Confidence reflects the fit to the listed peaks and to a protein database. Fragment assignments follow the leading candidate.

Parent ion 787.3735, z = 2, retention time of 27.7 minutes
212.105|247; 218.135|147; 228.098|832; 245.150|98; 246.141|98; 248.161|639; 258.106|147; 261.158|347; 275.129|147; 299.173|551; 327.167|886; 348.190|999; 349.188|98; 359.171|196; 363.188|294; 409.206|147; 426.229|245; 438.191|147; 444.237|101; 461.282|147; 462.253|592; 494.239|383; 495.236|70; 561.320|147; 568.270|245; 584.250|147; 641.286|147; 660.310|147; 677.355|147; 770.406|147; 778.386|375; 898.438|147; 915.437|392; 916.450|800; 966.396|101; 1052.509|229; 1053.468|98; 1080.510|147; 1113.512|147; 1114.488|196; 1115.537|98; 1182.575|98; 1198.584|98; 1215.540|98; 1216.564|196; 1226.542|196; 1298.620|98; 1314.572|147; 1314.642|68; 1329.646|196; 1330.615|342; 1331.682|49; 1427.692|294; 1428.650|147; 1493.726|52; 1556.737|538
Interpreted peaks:
ion	m/z
y3 +GGK	261.16
y4 +S	348.19
y7 +SEI	677.36
y8 +T	778.39
y9 +H	915.44
y10 +H	1052.51
b3 +FPN	359.17
b10	1226.54
y5-NH3	444.24
y7-NH3	660.31
y9-NH3	898.44
b5-H2O	641.29
YHH internal	438.19
Putative peptide: FPNYHHTSEISGGK (high)
Monoisotopic mass: 1572.7321 Da
Intensity explained: 25%
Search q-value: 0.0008
Residues the ladder does not order: F1-N3, S8-I10, G12-K14

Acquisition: Species of origin: Oncorhynchus mykiss. Recorded for this sample: material: posterior intestinal mucosa; treatment: mock exposure (sterile tryptic soya broth); time: 3 days post exposure; extract: FASP tryptic digest. The digestion used trypsin. The peptides were measured on TripleTOF 5600.